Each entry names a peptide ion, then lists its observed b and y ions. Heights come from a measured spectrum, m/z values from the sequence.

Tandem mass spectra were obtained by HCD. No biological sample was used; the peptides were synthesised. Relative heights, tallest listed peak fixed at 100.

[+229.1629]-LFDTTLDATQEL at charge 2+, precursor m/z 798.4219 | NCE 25
132.102 17 y1
389.203 19 y3
490.251 14 y4
706.397 24 b4
807.445 48 b5
920.529 72 b6
1035.556 73 b7
1106.593 100 b8
1207.641 77 b9
1335.699 30 b10

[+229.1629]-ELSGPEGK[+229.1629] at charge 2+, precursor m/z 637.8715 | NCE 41
359.213 100 b1
376.276 17 y1
433.297 49 y2
472.297 41 b2
559.329 40 b3
616.350 23 b4
659.393 28 y4
716.414 44 y5
803.446 49 y6
842.446 22 b6
899.467 7 b7
916.530 41 y7

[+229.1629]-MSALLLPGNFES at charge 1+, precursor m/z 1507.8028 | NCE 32
361.211 3 b1
448.243 4 b2
519.280 18 b3
632.364 53 b4
650.278 14 y6
745.448 100 b5
763.362 4 y7
858.532 66 b6
1012.606 1 b8
1126.649 2 b9
1273.718 1 b10
1402.760 2 b11

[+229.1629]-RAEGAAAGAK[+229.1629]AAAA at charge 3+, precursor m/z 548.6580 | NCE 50
161.092 44 y2
193.639 29 b1^2
293.679 49 b3^2
322.190 61 b4^2
357.708 78 b5^2
386.271 49 b1
393.227 65 b6^2
428.746 27 b7^2
457.256 100 b8^2
492.775 35 b9^2
586.351 27 b3
643.372 34 b4
660.424 13 y5
714.410 53 b5
785.447 37 b6
788.483 14 y7
856.484 11 b7
913.505 36 b8
984.542 39 b9

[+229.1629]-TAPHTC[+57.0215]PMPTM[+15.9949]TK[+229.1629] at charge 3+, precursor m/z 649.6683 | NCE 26
318.687 9 b4^2
363.207 2 y4^2
369.211 18 b5^2
376.276 7 y1
402.255 9 b2
411.733 32 y5^2
449.226 73 b6^2
477.254 5 y6^2
477.323 15 y2
497.753 22 b7^2
499.308 2 b3
525.780 100 y7^2
563.273 60 b8^2
605.795 25 y8^2
611.799 3 b9^2
636.367 34 b4
656.319 6 y9^2
662.323 2 b10^2
725.406 3 y4
735.841 6 b11^2
737.414 16 b5
773.375 2 y11^2
808.893 2 y12^2
822.459 48 y5
897.445 50 b6
953.500 8 y6
1050.552 40 y7
1125.538 10 b8
1210.583 5 y8
1311.631 2 y9

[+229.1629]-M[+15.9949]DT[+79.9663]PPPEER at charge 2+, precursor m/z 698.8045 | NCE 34
175.119 10 y1
304.162 17 y2
377.206 2 b1
492.233 6 b2
530.257 2 y4
627.310 19 y5
673.247 4 b3
724.362 100 y6